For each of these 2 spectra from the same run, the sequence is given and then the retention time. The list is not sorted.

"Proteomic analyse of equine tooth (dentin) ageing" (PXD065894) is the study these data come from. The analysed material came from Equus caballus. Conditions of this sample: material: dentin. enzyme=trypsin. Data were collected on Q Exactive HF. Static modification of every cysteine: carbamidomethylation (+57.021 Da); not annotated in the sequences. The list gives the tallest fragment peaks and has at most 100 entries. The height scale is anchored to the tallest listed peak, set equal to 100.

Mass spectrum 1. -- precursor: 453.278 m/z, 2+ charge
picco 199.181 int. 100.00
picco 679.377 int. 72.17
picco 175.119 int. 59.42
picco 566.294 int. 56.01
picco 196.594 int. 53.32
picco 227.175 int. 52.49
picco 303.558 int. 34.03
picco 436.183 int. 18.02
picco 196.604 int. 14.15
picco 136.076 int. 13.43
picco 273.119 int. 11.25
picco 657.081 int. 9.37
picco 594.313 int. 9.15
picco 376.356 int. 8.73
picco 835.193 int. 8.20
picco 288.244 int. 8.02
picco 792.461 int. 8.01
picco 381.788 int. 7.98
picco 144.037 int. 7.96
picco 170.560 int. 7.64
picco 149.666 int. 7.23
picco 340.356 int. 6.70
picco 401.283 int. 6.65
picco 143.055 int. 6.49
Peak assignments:
175.119: y1+
566.294: y4+
679.377: y5+
792.461: y6+
227.175: b2+
273.119: y2-NH3+
436.183: y3-NH3+
199.181: a2+
136.076: imm(Y)
Sequences that fit:
1) ILIIYDR [0.98]
RT (min): 48.6

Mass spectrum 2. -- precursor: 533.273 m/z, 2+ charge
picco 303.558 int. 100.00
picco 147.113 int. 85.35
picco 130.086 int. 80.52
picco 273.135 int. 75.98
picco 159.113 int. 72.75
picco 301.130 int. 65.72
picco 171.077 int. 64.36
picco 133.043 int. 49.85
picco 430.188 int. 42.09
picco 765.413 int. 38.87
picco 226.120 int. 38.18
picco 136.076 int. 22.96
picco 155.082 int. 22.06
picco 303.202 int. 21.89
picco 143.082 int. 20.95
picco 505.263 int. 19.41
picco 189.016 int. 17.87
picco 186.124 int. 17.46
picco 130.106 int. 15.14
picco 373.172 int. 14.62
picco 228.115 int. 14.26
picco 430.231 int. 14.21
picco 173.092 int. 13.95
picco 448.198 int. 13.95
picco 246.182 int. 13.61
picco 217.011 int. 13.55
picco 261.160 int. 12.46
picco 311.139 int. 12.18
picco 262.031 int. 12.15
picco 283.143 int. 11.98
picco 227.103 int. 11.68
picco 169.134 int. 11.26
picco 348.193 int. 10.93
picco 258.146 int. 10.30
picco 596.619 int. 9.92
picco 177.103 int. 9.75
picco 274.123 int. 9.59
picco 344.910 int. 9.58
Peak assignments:
147.113: y1+
246.182: y2+
303.202: y3+
505.263: y5+
765.413: y7+
301.130: b2+
448.198: b3+
130.086: y1-NH3+
430.188: b3-H2O+
373.172: b6-H2O++
273.135: a2+
261.160: int. FI
283.143: int. YF-CO
311.139: int. YF
348.193: int. FIS
136.076: imm(Y)
Sequences that fit:
1) HYFISDGVK [0.99]
RT (min): 34.6